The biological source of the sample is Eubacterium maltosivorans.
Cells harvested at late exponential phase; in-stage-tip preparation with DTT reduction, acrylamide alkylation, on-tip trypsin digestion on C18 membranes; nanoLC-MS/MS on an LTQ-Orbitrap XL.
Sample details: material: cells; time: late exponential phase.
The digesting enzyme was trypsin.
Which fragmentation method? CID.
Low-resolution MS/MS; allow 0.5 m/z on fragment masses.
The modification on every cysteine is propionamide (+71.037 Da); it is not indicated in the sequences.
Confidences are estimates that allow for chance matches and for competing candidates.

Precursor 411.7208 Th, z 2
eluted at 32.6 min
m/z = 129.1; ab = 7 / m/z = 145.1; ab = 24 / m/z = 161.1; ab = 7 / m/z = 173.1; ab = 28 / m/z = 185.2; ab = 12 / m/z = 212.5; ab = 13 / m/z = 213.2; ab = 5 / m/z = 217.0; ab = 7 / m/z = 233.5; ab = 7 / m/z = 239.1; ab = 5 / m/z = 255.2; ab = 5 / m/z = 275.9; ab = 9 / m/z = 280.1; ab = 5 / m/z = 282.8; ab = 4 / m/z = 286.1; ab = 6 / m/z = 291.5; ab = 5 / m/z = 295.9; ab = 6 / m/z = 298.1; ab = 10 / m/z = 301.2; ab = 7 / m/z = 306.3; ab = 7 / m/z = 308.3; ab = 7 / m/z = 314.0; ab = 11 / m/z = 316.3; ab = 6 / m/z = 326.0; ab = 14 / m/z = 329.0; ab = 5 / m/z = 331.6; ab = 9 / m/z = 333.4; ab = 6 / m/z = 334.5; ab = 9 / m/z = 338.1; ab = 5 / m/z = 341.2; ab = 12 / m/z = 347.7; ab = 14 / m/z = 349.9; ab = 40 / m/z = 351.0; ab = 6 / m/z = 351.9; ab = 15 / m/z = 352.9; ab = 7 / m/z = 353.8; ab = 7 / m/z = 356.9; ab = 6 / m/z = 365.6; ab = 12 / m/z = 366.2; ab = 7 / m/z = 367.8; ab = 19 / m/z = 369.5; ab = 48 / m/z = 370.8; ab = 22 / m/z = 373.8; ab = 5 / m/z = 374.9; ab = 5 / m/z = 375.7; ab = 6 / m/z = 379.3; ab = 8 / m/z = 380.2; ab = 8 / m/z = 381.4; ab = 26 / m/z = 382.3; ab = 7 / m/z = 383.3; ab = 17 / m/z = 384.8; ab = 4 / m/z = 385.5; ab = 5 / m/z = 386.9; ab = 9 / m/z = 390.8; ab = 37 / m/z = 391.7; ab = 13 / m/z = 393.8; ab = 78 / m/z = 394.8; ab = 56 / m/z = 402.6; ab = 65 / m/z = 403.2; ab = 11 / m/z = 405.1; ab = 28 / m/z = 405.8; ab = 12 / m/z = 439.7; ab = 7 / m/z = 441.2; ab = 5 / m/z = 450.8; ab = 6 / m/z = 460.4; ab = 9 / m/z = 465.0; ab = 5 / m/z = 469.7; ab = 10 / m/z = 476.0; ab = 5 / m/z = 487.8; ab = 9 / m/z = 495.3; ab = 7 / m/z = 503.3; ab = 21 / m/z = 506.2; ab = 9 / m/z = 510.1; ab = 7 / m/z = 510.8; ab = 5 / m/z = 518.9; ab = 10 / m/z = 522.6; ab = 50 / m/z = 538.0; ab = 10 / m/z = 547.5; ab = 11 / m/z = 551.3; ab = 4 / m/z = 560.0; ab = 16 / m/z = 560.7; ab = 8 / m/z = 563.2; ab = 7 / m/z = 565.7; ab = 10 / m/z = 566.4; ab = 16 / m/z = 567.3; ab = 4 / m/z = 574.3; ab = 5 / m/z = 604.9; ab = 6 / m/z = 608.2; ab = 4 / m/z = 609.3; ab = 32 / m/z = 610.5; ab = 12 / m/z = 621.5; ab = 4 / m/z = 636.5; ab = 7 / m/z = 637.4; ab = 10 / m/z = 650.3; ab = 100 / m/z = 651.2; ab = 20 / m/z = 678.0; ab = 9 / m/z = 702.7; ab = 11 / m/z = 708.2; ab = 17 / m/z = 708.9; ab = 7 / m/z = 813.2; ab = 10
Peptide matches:
1) TAFGIGEK: moderate, 75%
2) anything else: very low, 25%
Precursor neutral mass: 821.427 Da
Peaks accounted for: [(129.1, "y1-H2O"), (145.1, "a2"), (173.1, "b2"), (326.0, "y6++"), (402.6, "precursor-H2O++"), (503.3, "y5"), (650.3, "y6"), (651.2, "y6 13C")]